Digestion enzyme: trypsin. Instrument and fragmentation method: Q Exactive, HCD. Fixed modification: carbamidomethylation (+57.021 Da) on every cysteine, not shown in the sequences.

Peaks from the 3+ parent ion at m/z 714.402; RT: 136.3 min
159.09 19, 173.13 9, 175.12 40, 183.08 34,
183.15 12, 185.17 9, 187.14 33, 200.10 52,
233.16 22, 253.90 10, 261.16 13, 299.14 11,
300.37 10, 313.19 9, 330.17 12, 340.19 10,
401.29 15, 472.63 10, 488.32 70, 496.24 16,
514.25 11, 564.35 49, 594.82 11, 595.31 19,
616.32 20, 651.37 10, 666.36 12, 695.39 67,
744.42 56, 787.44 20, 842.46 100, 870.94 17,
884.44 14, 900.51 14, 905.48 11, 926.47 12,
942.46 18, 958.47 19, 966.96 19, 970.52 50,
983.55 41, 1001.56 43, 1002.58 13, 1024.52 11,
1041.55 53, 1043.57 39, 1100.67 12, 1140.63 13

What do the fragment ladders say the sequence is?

The precursor at m/z 714.402 with charge 3+ has a neutral mass of 2140.184 Da.

Take water plus a proton (19.018) as the start and read the y series from the C-terminus:
y1 175.12: +156.10 = R
y3 401.29: +226.17 = a mass that would fit L/I + L/I
y4 564.35: +163.06 = Y
y5 695.39: +131.04 = M
y6 842.46: +147.07 = F
y7 970.52: +128.06 = Q
y8 1041.55: +71.03 = A
y9 1140.63: +99.08 = V
Subtracting the last y ion from MH+: 1000.56 = unidentified residues

b fragments, read from the N-terminus, starting with one proton (1.007):
b? 488.32: +487.31 = unidentified residues
b? 787.44: +299.12 = unidentified residues
b? 900.51: +113.07 = L/I
b? 1001.56: +101.05 = T

Reading, N- to C-terminus: <gap 487.31><gap 299.12>LTVAQFMY<gap 226.17>R (unresolved stretches are given as masses). L is written for L/I.

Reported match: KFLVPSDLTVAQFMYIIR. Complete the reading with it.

- KFLV: calculated 487.316, observed 487.31
- PSD: calculated 299.112, observed 299.12
- II: calculated 226.168, observed 226.17
Peptide mass: 2140.175 Da (calculated).

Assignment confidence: 0.99
Peak assignments:
- 175.12: y1
- 200.10: internal-AQ
- 233.16: internal-FL-CO
- 261.16: internal-FL
- 330.17: internal-DLT
- 401.29: y3
- 488.32: b4
- 514.25: internal-PSDLT
- 564.35: y4
- 695.39: y5
- 787.44: b7
- 842.46: y6
- 900.51: b8
- 970.52: y7
- 983.55: b9-H2O
- 1001.56: b9
- 1024.52: y8-NH3
- 1041.55: y8
- 1140.63: y9